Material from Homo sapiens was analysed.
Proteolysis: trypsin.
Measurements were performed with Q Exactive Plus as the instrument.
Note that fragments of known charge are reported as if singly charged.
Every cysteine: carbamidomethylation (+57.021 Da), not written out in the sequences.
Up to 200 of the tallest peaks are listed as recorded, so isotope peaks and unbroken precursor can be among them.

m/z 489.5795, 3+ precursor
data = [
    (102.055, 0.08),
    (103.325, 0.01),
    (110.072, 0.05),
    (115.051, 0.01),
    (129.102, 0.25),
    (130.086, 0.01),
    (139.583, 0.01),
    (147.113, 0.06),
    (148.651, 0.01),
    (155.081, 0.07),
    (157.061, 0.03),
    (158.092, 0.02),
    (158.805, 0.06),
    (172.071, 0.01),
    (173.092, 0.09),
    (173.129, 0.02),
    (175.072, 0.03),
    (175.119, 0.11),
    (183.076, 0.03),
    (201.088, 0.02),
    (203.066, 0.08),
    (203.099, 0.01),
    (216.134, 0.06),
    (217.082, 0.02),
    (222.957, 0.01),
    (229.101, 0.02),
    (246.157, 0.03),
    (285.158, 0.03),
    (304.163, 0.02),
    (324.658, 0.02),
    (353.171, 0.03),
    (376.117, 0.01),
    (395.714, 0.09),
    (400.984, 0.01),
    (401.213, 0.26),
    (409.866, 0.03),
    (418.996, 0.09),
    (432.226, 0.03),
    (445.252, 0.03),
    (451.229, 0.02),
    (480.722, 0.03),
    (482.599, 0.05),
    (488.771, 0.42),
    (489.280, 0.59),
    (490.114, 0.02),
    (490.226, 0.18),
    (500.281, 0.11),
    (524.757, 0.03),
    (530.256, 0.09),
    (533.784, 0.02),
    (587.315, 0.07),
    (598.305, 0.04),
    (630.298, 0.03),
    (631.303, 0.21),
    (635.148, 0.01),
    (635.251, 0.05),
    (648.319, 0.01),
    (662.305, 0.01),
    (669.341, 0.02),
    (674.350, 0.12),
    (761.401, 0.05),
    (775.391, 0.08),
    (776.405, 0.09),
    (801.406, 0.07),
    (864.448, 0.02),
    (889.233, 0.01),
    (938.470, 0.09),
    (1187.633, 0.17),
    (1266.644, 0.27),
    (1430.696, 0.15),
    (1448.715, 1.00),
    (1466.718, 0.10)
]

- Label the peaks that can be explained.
  102.06  a1
110.07  Imm-H
158.09  y1-NH3
173.09  a2
175.12  y1
183.08  b2-H2O
201.09  b2
304.16  y2
324.66  b6-H2O++
353.17  b7-H2O++
401.21  y3
524.76  b10-H2O++
530.26  y4
533.78  y9++
598.31  y10++
631.30  y5
648.32  b6-H2O
669.34  y12++
801.41  y7
938.47  y8
1266.64  y11
1466.72  parent

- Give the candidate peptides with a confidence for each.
  EAAEKHGLTEPER
Assignment confidence: very strong, 99%

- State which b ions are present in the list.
  b2.

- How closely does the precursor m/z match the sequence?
  Calculated m/z: 489.5793; error: +0.4 ppm.